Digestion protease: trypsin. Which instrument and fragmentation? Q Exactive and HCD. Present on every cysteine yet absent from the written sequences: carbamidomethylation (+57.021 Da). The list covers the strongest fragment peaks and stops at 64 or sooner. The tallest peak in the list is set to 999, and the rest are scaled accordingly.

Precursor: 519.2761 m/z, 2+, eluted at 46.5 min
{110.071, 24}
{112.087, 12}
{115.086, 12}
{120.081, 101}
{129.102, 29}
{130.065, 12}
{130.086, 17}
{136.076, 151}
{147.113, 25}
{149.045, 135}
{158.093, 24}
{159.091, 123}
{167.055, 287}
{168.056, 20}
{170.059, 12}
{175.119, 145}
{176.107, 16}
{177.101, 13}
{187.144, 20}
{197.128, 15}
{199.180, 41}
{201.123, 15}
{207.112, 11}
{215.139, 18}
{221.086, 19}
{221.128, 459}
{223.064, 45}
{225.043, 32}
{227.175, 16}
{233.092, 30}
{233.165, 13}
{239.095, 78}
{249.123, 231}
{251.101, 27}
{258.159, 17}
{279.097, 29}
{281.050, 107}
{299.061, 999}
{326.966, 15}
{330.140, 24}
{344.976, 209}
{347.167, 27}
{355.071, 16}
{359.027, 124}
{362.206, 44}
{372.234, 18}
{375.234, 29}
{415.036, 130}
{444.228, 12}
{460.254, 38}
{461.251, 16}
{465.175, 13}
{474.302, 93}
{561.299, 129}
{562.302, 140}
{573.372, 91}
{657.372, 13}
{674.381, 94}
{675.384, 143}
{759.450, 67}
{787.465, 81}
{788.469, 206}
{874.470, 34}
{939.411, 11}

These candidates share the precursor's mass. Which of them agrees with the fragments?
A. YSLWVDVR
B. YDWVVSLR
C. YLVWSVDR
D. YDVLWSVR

Answer B: YDWVVSLR. Matches among the b and y ions: 3 for A, 8 for B, 3 for C and 4 for D.

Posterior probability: 99%
Marked peaks:
112.087	immonium R-NH3
136.076	immonium Y
158.093	y1-NH3
159.091	immonium W
175.119	y1
251.101	a2
279.097	b2
375.234	y3
465.175	b3
474.302	y4
573.372	y5
759.450	y6
874.470	y7